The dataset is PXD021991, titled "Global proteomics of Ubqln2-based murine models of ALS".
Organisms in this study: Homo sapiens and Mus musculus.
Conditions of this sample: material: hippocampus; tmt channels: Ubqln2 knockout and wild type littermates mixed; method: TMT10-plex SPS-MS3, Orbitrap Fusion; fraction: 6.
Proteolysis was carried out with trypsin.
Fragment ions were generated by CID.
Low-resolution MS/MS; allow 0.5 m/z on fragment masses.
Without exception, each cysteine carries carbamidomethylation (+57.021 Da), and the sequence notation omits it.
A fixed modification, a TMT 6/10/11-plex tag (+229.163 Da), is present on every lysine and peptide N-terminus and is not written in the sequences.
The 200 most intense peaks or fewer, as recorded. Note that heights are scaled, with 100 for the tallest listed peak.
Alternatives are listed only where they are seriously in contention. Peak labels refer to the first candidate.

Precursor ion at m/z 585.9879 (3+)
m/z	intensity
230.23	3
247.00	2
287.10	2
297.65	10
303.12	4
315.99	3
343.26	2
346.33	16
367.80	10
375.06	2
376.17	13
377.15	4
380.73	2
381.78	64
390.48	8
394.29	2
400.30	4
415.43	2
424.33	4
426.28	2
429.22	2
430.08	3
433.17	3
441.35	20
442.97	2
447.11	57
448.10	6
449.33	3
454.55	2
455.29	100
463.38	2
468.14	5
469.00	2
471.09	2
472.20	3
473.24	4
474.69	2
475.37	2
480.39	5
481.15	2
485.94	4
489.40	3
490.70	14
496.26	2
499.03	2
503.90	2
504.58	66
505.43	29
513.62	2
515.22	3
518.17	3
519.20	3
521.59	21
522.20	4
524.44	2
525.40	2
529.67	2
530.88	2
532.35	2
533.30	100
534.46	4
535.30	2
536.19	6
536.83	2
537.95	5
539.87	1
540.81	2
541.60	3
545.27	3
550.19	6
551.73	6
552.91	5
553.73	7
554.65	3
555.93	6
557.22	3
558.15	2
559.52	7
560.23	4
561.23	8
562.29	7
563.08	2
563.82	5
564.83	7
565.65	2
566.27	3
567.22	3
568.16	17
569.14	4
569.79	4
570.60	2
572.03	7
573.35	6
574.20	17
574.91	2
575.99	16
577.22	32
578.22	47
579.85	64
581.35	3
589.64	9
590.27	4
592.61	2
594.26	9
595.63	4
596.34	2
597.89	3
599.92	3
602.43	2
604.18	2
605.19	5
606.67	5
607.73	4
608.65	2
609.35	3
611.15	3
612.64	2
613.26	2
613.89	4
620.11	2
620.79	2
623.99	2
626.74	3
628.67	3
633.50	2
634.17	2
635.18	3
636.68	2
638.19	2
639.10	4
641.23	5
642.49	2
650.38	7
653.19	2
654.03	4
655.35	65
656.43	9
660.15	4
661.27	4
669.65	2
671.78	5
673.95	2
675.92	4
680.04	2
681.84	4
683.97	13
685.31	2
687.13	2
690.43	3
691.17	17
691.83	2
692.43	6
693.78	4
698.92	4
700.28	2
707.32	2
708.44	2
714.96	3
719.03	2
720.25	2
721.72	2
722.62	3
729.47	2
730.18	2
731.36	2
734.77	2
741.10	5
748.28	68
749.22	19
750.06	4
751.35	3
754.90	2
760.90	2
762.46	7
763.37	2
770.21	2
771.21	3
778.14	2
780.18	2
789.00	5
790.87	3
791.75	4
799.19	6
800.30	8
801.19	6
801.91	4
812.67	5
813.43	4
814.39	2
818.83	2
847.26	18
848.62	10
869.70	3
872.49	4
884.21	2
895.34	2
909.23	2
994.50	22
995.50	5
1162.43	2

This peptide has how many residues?
Its length is 14 residues.

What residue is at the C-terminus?
Arginine [R].

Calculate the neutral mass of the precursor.
Take the m/z, subtract 1.00728, multiply what remains by 3, and you get 1754.942 Da.

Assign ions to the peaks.
447.11	y4
578.22	y5 +M
748.28	y7 +GI
847.26	y8 +V
994.50	y9 +F
594.26	b3 +IHN
297.65	b3++
381.78	b5++ +PA
455.29	b6++ +F
504.58	b7++ +V
589.64	b9++ +GI
655.35	b10++ +M
683.97	b11++ +G
561.23	y5-NH3
577.22	b3-NH3
346.33	b4++ or y6++
533.30	y10++ or b8++
691.17	y6 or b4
579.85	precursor-H2O+++
448.10	y4 isotope
749.22	y7 isotope
995.50	y9 isotope

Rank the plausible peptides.
IHNPAFVGIMGNTR
Match probability: 0.99

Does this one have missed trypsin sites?
No missed sites.

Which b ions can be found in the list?
b3, b5, b6, b7, b9, b10 and b11.

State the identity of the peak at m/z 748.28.
Ion y7 is the peak at m/z 748.28: the last 7 residues (GIMGNTR), charge 1+.